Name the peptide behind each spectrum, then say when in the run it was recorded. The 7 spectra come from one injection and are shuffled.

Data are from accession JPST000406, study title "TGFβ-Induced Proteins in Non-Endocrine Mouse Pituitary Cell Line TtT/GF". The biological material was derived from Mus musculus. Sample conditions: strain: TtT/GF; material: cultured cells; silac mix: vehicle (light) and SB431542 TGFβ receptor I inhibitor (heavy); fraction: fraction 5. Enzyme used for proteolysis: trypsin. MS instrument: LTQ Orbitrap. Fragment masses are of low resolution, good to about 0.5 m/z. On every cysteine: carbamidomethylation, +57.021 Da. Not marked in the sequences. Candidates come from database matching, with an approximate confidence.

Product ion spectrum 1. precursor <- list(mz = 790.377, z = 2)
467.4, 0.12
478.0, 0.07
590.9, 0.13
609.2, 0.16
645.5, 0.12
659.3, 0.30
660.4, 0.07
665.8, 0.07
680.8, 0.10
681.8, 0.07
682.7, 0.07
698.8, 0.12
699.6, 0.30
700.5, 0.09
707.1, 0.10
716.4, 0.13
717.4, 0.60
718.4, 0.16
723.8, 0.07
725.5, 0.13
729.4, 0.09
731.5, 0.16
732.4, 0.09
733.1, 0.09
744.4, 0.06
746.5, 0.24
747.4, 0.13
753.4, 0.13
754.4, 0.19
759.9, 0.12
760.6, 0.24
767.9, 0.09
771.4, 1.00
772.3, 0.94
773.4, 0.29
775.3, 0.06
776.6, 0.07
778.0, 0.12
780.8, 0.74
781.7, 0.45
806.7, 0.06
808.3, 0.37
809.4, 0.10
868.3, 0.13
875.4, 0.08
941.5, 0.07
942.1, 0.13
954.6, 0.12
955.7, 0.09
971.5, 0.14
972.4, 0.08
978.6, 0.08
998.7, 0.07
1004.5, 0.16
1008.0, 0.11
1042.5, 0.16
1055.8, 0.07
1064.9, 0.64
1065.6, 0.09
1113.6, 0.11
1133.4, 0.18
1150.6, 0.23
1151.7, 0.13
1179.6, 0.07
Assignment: LTWHAYPEDAENK[Label:13C(6)] (confidence 99%)
Fragment annotation:
y7+: 808.3
y8+: 971.5
y9+: 1042.5
y10+: 1179.6
b5+: 609.2
b9+: 1113.6
b6-H2O+: 754.4
a6+: 744.4
y7+ isotope: 809.4
y8+ isotope: 972.4
Eluted at 37.5 min

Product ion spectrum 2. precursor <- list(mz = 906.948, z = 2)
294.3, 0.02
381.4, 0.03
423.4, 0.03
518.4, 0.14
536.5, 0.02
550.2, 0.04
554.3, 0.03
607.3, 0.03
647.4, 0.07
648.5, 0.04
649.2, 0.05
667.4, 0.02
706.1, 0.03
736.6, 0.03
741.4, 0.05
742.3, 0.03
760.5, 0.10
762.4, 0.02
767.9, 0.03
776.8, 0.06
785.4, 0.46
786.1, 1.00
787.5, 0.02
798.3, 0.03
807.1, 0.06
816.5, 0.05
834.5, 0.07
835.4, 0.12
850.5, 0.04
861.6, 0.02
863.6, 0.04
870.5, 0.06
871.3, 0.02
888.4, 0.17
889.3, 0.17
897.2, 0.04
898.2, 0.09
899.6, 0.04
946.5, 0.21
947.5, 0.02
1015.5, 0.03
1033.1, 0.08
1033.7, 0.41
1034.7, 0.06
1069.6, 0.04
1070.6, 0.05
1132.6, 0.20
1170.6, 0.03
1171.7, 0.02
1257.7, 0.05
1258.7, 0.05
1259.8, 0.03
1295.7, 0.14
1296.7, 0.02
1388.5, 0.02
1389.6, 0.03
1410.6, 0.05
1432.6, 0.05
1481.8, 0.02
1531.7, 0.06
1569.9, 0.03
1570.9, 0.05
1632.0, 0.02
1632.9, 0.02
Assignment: ISMADYVSGELEHVTR[Label:13C(6)] (confidence 99%)
Fragment annotation:
y3+: 381.4
y4+: 518.4
y5+: 647.4
y6+: 760.5
y8+: 946.5
y9+: 1033.7
y10+: 1132.6
y12++: 706.1
y13+: 1481.8
y13++: 741.4
y14++: 807.1
b13+: 1432.6
b14+: 1531.7
y9-H2O+: 1015.5
b7-H2O+: 762.4
y11+ or b12+: 1295.7
parent-H2O++: 898.2
y8+ isotope: 947.5
y9+ isotope: 1034.7
Eluted at 76.8 min

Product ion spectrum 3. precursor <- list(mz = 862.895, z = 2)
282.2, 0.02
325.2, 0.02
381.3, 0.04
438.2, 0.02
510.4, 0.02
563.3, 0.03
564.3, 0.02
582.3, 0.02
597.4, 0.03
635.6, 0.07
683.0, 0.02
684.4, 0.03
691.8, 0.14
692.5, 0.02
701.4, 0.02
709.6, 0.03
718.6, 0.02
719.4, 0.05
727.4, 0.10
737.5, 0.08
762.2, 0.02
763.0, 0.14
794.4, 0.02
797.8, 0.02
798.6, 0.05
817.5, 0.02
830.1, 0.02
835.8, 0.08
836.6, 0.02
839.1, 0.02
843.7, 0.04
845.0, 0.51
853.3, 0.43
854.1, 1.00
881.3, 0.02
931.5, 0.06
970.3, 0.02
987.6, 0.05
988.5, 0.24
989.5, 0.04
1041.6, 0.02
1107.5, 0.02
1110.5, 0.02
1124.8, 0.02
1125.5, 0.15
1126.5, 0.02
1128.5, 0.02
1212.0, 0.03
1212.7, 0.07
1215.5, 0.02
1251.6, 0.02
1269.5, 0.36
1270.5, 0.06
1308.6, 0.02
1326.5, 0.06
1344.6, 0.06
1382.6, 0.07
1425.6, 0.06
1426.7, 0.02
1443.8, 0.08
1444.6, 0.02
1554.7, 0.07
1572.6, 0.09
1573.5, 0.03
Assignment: EAAALGSHGSCSSEVEK[Label:13C(6)] (confidence 99%)
Fragment annotation:
y2+: 282.2
y3+: 381.3
y5+: 597.4
y6+: 684.4
y8+: 931.5
y9+: 988.5
y10+: 1125.5
y10++: 563.3
y11+: 1212.7
y12+: 1269.5
y12++: 635.6
y13+: 1382.6
y13++: 691.8
y14++: 727.4
y15++: 763.0
y16++: 798.6
b8+: 737.5
b9+: 794.4
b10+: 881.3
b11+: 1041.6
b12+: 1128.5
b14+: 1344.6
b15+: 1443.8
b16+: 1572.6
y12-H2O+: 1251.6
b4-H2O+: 325.2
b5-H2O+: 438.2
b7-H2O+: 582.3
b8-H2O+: 719.4
b12-H2O+: 1110.5
b14-H2O+: 1326.5
b15-H2O+: 1425.6
b16-H2O+: 1554.7
parent-H2O++: 854.1
y9+ isotope: 989.5
y10+ isotope: 1126.5
y12+ isotope: 1270.5
b15-H2O+ isotope: 1426.7
b15+ isotope: 1444.6
b16+ isotope: 1573.5
Eluted at 22.4 min

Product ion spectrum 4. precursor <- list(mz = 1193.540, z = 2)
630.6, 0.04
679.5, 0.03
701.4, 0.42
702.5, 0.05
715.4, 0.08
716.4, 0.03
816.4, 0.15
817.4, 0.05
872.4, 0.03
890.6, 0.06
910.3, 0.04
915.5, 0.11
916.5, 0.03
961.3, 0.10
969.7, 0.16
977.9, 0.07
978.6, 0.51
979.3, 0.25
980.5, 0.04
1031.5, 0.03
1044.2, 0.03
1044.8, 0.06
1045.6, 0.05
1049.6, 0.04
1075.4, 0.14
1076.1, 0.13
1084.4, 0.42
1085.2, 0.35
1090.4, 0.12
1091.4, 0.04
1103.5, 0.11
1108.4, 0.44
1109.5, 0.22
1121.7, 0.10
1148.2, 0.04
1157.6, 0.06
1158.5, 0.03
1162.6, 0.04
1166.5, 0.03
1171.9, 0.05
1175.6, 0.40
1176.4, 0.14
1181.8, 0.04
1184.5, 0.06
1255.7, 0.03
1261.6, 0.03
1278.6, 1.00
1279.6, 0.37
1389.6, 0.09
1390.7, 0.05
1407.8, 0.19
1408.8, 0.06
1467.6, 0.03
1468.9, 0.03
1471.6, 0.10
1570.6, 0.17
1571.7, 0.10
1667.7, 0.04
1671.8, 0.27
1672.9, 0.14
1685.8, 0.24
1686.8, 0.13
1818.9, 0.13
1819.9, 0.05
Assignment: AFPDHFTYEPHEVDATQGYR[Label:13C(6)] (confidence 99%)
Fragment annotation:
y6+: 701.4
y8+: 915.5
y11+: 1278.6
y12+: 1407.8
y14+: 1671.8
y15+: 1818.9
y16++: 978.6
y18++: 1084.4
b6+: 715.4
b9+: 1108.4
b12+: 1471.6
b14+: 1685.8
b19++: 1103.5
y11-NH3+: 1261.6
y12-H2O+: 1389.6
b8-H2O+: 961.3
b9-H2O+: 1090.4
b14-H2O+: 1667.7
b7+ or y7+: 816.4
y13+ or b13+: 1570.6
parent-H2O++: 1184.5
y6+ isotope: 702.5
b6+ isotope: 716.4
y8+ isotope: 916.5
b9-H2O+ isotope: 1091.4
b9+ isotope: 1109.5
y11+ isotope: 1279.6
y12+ isotope: 1408.8
y14+ isotope: 1672.9
b14+ isotope: 1686.8
y15+ isotope: 1819.9
Eluted at 57.2 min

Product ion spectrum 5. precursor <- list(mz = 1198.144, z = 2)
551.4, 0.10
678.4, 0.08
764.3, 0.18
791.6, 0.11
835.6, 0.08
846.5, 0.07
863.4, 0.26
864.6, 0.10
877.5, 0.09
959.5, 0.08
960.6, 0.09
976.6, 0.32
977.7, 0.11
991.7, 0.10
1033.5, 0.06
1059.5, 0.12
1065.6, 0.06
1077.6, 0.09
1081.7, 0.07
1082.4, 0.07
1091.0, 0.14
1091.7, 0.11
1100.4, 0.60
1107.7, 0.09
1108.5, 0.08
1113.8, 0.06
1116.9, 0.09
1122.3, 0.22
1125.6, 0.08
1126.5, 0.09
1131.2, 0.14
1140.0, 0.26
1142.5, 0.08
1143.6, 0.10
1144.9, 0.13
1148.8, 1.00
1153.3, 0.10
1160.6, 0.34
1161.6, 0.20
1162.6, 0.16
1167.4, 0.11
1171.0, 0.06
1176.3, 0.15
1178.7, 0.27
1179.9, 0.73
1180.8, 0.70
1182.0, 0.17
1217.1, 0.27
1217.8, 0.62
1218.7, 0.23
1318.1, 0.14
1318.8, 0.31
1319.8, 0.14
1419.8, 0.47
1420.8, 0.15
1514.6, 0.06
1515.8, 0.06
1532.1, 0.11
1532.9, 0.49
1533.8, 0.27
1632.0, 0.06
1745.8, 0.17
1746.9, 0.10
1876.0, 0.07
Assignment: VPPGGLENVLTTPETVLTGHTEK[Label:13C(6)] (confidence 99%)
Fragment annotation:
y6+: 678.4
y7+: 791.6
y9+: 991.7
y11+: 1217.8
y12+: 1318.8
y13+: 1419.8
y14+: 1532.9
y15+: 1632.0
y21++: 1100.4
y22++: 1148.8
b8+: 764.3
b9+: 863.4
b10+: 976.6
b11+: 1077.6
b12+: 1178.7
b19+: 1876.0
b22++: 1122.3
y14-NH3+: 1515.8
b9-NH3+: 846.5
b10-NH3+: 959.5
b11-H2O+: 1059.5
b12-H2O+: 1160.6
b9+ isotope: 864.6
b10+ isotope: 977.7
b12-H2O+ isotope: 1161.6
y11+ isotope: 1218.7
y12+ isotope: 1319.8
y13+ isotope: 1420.8
y14+ isotope: 1533.8
Eluted at 78.7 min

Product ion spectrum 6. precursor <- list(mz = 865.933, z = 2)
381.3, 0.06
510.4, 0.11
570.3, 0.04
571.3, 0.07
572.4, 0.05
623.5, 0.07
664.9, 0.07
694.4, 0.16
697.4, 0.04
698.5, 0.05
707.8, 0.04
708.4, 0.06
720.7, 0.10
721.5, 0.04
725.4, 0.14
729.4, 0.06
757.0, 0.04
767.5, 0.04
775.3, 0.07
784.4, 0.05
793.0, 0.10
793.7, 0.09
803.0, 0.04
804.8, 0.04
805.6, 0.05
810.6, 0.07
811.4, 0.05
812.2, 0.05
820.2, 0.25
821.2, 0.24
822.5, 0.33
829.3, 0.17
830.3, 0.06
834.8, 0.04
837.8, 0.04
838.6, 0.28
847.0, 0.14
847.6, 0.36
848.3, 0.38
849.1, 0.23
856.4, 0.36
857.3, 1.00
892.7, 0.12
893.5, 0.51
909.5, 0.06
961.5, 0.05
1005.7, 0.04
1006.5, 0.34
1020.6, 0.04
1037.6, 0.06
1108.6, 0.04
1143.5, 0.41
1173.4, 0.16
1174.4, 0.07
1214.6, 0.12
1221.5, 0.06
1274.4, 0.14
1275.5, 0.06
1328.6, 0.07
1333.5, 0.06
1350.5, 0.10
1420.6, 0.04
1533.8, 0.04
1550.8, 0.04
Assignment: CLENAHLAQALEAER[Label:13C(6)] (confidence 99%)
Fragment annotation:
y3+: 381.3
y4+: 510.4
y5+: 623.5
y6+: 694.4
y7+: 822.5
y8+: 893.5
y9+: 1006.5
y10+: 1143.5
y11+: 1214.6
y12+: 1328.6
y12++: 664.9
y13++: 729.4
b6+: 725.4
b7+: 838.6
b8+: 909.5
b9+: 1037.6
b10+: 1108.6
b11+: 1221.5
b12+: 1350.5
b14+: 1550.8
y13-H2O++: 720.7
b5-H2O+: 570.3
b5-NH3+: 571.3
b6-NH3+: 708.4
b7-H2O+: 820.2
b9-NH3+: 1020.6
b12-NH3+: 1333.5
b14-NH3+: 1533.8
a6+: 697.4
parent-H2O++: 857.3
Eluted at 49.0 min

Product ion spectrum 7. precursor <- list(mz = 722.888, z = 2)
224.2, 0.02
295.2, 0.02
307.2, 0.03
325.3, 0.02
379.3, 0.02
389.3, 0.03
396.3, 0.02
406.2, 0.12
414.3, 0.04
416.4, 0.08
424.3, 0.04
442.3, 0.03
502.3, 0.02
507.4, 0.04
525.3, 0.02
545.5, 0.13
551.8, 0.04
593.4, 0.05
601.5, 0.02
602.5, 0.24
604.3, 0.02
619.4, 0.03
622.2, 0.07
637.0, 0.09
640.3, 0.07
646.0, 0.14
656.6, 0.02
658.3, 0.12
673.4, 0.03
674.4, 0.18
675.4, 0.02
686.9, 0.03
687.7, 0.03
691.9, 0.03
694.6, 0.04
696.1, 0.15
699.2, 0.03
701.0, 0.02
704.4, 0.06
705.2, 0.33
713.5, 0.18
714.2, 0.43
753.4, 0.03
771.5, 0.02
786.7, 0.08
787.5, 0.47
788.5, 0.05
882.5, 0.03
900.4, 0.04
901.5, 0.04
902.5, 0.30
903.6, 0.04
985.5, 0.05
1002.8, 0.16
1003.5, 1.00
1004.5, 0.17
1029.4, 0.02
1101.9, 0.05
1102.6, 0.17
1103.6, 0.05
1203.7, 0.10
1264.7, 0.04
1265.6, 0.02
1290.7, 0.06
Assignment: GPSTVTDLEETK[Label:13C(6)]R[Label:13C(6)] (confidence 99%)
Fragment annotation:
y3+: 416.4
y4+: 545.5
y5+: 674.4
y6+: 787.5
y7+: 902.5
y8+: 1003.5
y8++: 502.3
y9+: 1102.6
y9++: 551.8
y10+: 1203.7
y10++: 602.5
y11+: 1290.7
y11++: 646.0
y12++: 694.6
b5+: 442.3
b7+: 658.3
b8+: 771.5
b9+: 900.4
b10+: 1029.4
b12+: 1264.7
y8-H2O+: 985.5
y11-H2O++: 637.0
b3-H2O+: 224.2
b4-H2O+: 325.3
b5-H2O+: 424.3
b6-H2O+: 525.3
b7-H2O+: 640.3
b8-H2O+: 753.4
b9-H2O+: 882.5
a5+: 414.3
parent-H2O++: 714.2
y5+ isotope: 675.4
y6+ isotope: 788.5
y7+ isotope: 903.6
y8+ isotope: 1004.5
y9+ isotope: 1103.6
b12+ isotope: 1265.6
Eluted at 25.7 min